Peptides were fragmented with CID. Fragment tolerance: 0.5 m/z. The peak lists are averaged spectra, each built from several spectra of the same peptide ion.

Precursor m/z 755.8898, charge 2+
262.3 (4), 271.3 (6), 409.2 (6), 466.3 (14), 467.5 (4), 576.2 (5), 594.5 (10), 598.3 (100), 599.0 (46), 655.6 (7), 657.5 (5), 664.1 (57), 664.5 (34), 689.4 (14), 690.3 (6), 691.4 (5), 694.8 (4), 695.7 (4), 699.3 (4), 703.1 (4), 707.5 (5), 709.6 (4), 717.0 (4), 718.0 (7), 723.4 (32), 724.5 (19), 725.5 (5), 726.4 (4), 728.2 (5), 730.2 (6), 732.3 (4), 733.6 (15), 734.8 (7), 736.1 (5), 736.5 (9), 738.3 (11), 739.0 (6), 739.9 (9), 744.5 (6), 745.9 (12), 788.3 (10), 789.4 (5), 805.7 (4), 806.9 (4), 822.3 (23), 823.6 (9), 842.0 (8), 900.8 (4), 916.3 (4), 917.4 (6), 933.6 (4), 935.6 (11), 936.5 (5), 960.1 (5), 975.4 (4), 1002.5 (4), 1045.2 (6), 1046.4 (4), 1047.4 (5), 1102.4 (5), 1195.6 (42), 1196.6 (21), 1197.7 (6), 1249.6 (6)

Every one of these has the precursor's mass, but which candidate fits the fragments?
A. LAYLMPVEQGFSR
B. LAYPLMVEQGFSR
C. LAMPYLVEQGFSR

C. Per candidate, the matched b and y ions number 14 for A, 14 for B and 18 for C.

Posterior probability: 99%
Labelled peaks: y2 = 262.3 | y3 = 409.2 | y4 = 466.3 | y5 = 594.5 | y10²⁺ = 598.3 | y11²⁺ = 664.1 | b6 = 689.4 | b6 isotope = 690.3 | y6 = 723.4 | y6 isotope = 724.5 | b7 = 788.3 | b7 isotope = 789.4 | y7 = 822.3 | y8 = 935.6 | y8 isotope = 936.5 | y10 = 1195.6 | y10 isotope = 1196.6 | b11 = 1249.6